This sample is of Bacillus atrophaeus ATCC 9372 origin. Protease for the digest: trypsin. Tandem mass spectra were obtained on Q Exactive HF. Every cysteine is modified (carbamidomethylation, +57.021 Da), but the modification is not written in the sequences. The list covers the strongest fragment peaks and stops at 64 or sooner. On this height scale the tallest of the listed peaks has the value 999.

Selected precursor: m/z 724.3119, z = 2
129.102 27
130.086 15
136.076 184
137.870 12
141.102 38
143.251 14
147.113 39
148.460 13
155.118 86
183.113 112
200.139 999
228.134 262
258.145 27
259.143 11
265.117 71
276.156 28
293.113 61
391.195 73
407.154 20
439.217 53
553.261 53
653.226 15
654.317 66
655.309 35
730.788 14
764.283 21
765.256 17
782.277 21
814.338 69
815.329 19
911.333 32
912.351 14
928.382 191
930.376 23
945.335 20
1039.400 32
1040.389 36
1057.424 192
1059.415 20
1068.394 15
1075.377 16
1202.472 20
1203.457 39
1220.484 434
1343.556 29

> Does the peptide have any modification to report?
No modifications to list.

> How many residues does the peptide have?
11 residues in total.

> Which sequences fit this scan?
1. NIYENCTNYEK (0.99)

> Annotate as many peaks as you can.
147.113 y1 +K
276.156 y2 +E
439.217 y3 +Y
553.261 y4 +N
814.338 y6 +CT
928.382 y7 +N
1057.424 y8 +E
1220.484 y9 +Y
228.134 b2 +NI
391.195 b3 +Y
129.102 y1-H2O
130.086 y1-NH3
258.145 y2-H2O
1040.389 y8-NH3
1202.472 y9-H2O
1203.457 y9-NH3
200.139 a2
265.117 int YE-CO
293.113 int YE
407.154 int YEN
136.076 imm(Y)

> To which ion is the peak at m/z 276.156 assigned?
The m/z 276.156 peak is y2, meaning the last 2 residues (EK), charge 1+.

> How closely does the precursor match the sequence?
Computed m/z 724.3115, giving +0.5 ppm error.

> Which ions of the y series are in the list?
y1, y2, y3, y4, y6, y7, y8 and y9.

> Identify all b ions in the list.
b2 and b3.